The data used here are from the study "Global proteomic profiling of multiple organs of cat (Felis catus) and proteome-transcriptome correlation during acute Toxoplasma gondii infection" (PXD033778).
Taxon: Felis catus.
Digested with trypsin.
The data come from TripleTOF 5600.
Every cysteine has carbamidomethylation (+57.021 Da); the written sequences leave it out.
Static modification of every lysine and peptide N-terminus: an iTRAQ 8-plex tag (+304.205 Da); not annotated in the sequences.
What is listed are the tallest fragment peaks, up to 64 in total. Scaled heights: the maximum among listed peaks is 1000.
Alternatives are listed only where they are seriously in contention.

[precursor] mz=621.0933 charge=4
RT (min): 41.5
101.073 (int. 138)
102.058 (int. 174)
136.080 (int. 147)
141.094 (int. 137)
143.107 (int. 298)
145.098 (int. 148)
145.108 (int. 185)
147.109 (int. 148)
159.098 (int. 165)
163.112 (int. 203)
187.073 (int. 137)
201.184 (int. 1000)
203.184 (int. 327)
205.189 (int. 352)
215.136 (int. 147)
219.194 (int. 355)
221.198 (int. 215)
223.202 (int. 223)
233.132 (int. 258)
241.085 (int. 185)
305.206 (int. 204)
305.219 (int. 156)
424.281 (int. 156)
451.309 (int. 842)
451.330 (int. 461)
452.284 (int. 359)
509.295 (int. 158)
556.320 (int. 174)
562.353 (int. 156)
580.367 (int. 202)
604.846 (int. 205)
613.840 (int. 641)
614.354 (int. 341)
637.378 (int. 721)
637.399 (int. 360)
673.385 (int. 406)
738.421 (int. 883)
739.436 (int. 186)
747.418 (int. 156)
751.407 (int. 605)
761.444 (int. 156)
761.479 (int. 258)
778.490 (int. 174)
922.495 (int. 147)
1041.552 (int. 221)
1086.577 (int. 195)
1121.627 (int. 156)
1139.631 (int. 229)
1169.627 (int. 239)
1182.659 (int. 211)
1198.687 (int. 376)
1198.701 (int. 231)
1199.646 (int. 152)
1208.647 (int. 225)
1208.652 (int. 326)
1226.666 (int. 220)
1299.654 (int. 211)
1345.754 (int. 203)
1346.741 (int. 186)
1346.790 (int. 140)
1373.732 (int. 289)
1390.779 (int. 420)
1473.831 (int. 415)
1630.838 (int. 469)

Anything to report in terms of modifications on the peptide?
No modifications to list.

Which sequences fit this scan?
  FGLRPYTSFQELTGEK, near certain

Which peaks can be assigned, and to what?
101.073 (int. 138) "?"
102.058 (int. 174) "?"
136.080 (int. 147) "?"
141.094 (int. 137) "?"
143.107 (int. 298) "?"
145.098 (int. 148) "?"
145.108 (int. 185) "?"
147.109 (int. 148) "?"
159.098 (int. 165) "?"
163.112 (int. 203) "?"
187.073 (int. 137) "?"
201.184 (int. 1000) "?"
203.184 (int. 327) "?"
205.189 (int. 352) "?"
215.136 (int. 147) "?"
219.194 (int. 355) "?"
221.198 (int. 215) "?"
223.202 (int. 223) "?"
233.132 (int. 258) "?"
241.085 (int. 185) "?"
305.206 (int. 204) "?"
305.219 (int. 156) "?"
424.281 (int. 156) "a(1)"
451.309 (int. 842) "y(1)"
451.330 (int. 461) "?"
452.284 (int. 359) "b(1)"
509.295 (int. 158) "b(2)"
556.320 (int. 174) "?"
562.353 (int. 156) "y(2)-18"
580.367 (int. 202) "y(2)"
604.846 (int. 205) "b(8)-18^2+"
613.840 (int. 641) "b(8)^2+"
614.354 (int. 341) "?"
637.378 (int. 721) "y(3)"
637.399 (int. 360) "?"
673.385 (int. 406) "?"
738.421 (int. 883) "y(4)"
739.436 (int. 186) "?"
747.418 (int. 156) "?"
751.407 (int. 605) "b(10)^2+"
761.444 (int. 156) "b(4)-17"
761.479 (int. 258) "?"
778.490 (int. 174) "b(4)"
922.495 (int. 147) "?"
1041.552 (int. 221) "?"
1086.577 (int. 195) "?"
1121.627 (int. 156) "b(7)-18"
1139.631 (int. 229) "b(7)"
1169.627 (int. 239) "?"
1182.659 (int. 211) "?"
1198.687 (int. 376) "?"
1198.701 (int. 231) "?"
1199.646 (int. 152) "?"
1208.647 (int. 225) "?"
1208.652 (int. 326) "b(8)-18"
1226.666 (int. 220) "b(8)"
1299.654 (int. 211) "?"
1345.754 (int. 203) "?"
1346.741 (int. 186) "?"
1346.790 (int. 140) "?"
1373.732 (int. 289) "b(9)"
1390.779 (int. 420) "?"
1473.831 (int. 415) "?"
1630.838 (int. 469) "b(11)"

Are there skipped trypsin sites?
None present.